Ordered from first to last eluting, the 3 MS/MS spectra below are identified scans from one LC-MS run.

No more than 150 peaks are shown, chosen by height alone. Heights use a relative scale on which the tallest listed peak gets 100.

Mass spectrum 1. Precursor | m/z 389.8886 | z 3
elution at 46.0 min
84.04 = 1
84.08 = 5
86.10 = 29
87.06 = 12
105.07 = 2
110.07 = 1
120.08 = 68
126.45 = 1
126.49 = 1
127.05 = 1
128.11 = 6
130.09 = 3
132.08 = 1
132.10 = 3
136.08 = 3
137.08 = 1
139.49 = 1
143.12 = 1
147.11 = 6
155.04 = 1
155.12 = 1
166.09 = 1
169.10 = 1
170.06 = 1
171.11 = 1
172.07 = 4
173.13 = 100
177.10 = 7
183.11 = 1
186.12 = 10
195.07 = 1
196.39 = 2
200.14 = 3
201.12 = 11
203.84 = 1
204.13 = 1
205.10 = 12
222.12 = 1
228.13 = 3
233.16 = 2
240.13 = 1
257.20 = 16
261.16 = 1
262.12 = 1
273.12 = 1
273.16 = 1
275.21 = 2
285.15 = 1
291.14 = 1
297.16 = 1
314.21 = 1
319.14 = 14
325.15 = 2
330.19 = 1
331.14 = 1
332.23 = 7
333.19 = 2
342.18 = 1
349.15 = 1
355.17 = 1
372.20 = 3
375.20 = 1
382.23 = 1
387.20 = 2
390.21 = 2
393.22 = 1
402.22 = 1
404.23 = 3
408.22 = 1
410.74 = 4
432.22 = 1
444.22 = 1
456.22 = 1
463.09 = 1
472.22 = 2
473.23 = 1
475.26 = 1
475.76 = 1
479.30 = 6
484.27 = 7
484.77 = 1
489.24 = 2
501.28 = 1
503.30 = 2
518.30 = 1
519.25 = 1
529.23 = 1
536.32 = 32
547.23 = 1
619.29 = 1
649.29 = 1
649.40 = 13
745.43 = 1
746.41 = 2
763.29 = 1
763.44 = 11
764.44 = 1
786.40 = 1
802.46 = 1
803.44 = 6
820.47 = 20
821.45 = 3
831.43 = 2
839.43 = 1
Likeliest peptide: SIFGNLGFGKK (prob. 99%)
Elemental formula: C55H86N14O14
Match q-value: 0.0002
Taxon: Sordaria macrospora
Neutral mass: 1166.644 Da
Peak annotations: 84.08 is imm K-17, 86.10 is imm L/I, 87.06 is imm N, 120.08 is imm F, 130.09 is y_1-17, 143.12 is int. LG-28, 147.11 is y_1, 171.11 is int. LG, 172.07 is int. GN, 173.13 is a_2, 177.10 is int. FG-28, 183.11 is b_2-18, 186.12 is int. GK, 200.14 is int. NL-28, 201.12 is b_2, 205.10 is int. FG, 228.13 is int. NL, 233.16 is int. IF-28, 257.20 is y_2-18, 261.16 is int. IF, 262.12 is int. GFG, 275.21 is y_2, 285.15 is int. GNL, 319.14 is int. FGN, 332.23 is y_3, 333.19 is int. FGK, 342.18 is int. GNLG, 375.20 is int. LGFG, 382.23 is y_7^2, 387.20 is b_4-18, 390.21 is int. GFGK, 402.22 is y_8-17^2, 410.74 is y_8^2, 432.22 is int. IFGN, 475.76 is y_9-17^2, 479.30 is y_4, 484.27 is y_9^2, 484.77 is y_9^2 M+1, 519.25 is b_5, 536.32 is y_5, 649.40 is y_6, 746.41 is y_7-17, 763.44 is y_7, 803.44 is y_8-17, 820.47 is y_8

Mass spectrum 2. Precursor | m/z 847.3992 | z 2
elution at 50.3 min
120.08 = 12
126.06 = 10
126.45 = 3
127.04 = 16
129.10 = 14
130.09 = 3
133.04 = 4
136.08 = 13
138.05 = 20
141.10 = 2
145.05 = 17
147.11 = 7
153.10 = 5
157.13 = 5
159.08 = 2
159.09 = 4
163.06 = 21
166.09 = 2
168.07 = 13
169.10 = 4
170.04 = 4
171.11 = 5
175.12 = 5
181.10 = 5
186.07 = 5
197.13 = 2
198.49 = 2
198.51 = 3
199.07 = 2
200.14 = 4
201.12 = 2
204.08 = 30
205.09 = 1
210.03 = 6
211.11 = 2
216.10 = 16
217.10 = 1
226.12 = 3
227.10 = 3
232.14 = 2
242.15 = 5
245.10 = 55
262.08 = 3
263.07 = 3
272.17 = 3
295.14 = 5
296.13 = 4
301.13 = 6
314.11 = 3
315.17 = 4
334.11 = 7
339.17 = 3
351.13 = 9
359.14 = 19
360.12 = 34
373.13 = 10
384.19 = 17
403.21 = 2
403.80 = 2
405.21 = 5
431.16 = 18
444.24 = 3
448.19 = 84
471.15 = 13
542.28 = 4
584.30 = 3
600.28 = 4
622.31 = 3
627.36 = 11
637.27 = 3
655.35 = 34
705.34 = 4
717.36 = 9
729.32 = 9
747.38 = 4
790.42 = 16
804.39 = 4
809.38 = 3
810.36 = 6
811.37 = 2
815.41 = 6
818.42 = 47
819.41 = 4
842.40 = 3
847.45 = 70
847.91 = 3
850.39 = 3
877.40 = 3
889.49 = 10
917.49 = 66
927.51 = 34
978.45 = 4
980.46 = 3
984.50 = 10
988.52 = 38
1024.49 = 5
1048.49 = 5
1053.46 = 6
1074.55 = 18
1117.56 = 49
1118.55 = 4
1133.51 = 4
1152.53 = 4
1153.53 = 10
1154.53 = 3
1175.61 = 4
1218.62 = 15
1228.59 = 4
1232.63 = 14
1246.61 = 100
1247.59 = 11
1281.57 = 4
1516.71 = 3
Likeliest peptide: LGAYLHYVAEEPM(ox)NA (prob. 95%)
Elemental formula: C76H112N18O24S
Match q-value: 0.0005
Taxon: Sordaria macrospora
Neutral mass: 1692.784 Da
Peak annotations: 136.08 is imm Y, 153.10 is b_2-18, 171.11 is b_2, 217.10 is int. PM(ox)-28, 227.10 is int. EP, 242.15 is b_3, 245.10 is int. PM(ox), 262.08 is int. M(ox)N, 301.13 is int. HY, 334.11 is y_3-17, 351.13 is y_3, 359.14 is int. PM(ox)N, 384.19 is y_4-64, 405.21 is b_4, 431.16 is y_4-17, 448.19 is y_4, 627.36 is a_6, 655.35 is b_6, 818.42 is b_7, 889.49 is a_8, 917.49 is b_8, 988.52 is b_9, 1117.56 is b_10, 1218.62 is a_11, 1228.59 is b_11-18, 1246.61 is b_11, 1516.71 is y_14-64

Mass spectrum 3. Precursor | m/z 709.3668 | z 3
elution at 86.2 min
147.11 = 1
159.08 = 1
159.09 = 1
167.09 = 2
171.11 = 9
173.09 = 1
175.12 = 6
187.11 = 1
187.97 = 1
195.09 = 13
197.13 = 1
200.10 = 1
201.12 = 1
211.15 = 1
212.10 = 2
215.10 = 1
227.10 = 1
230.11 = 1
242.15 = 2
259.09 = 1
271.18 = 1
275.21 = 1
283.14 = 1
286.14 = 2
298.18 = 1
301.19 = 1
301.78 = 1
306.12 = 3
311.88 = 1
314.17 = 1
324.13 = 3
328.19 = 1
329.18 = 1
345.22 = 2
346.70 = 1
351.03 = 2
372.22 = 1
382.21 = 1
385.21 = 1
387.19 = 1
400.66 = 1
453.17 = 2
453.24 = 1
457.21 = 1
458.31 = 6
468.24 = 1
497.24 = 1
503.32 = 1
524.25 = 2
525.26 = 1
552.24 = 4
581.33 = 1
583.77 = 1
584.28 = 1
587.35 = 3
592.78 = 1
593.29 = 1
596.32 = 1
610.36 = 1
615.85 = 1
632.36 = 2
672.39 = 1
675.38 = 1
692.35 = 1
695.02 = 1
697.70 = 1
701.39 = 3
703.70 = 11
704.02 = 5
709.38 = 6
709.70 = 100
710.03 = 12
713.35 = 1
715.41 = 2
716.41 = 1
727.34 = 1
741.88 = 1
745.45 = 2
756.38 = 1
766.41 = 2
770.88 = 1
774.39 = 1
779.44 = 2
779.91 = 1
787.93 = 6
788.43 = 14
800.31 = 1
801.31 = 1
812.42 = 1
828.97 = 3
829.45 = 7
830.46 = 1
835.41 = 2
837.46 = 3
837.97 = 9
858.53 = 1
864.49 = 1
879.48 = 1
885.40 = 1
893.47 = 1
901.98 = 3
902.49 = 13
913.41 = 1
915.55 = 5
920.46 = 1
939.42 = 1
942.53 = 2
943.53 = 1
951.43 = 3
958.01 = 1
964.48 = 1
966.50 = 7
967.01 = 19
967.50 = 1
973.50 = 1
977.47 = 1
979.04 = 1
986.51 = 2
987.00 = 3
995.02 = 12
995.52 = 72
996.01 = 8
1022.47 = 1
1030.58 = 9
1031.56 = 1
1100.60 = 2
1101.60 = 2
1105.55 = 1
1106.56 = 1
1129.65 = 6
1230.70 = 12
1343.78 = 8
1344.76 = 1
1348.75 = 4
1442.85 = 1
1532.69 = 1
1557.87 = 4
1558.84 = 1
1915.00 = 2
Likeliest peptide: HGEEVPELLGTIQNELGIR plus a sodium ion in place of a proton (+21.982 Da), site not determined (prob. 90%)
Taxon: Sordaria macrospora
Neutral mass: 2125.079 Da
Peak annotations: 167.09 is a_2, 175.12 is y_1, 195.09 is b_2, 271.18 is y_2-17, 306.12 is b_3-18, 324.13 is b_3, 328.19 is y_3-17, 345.22 is y_3, 400.66 is b_7^2, 453.17 is b_4, 457.21 is b_8^2, 458.31 is y_4, 524.25 is a_5, 552.24 is b_5, 583.77 is b_11-18^2, 587.35 is y_5, 592.78 is b_11^2, 701.39 is y_6, 703.70 is p-17^3, 713.35 is b_13^2, 787.93 is y_14^2, 800.31 is b_7, 801.31 is b_7 M+1, 812.42 is y_7-17, 829.45 is y_7, 830.46 is y_7 M+1, 837.46 is y_15^2, 885.40 is a_8, 893.47 is y_16-17^2, 901.98 is y_16^2, 913.41 is b_8, 942.53 is y_8, 943.53 is y_8 M+1, 958.01 is y_17-17^2, 966.50 is y_17^2, 986.51 is y_18-17^2, 995.02 is y_18^2, 1100.60 is y_10, 1101.60 is y_10 M+1, 1915.00 is y_17-17

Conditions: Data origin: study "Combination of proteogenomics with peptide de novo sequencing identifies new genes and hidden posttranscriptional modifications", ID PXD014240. This sample is of Sordaria macrospora origin. Recorded for this sample: strain: R19027 (wild type); genotype: wild type; genome: PRJNA391581; material: mycelium; time: 7 days; medium: BMM liquid medium; method: trypsin digestion, pH 8. Protease: trypsin.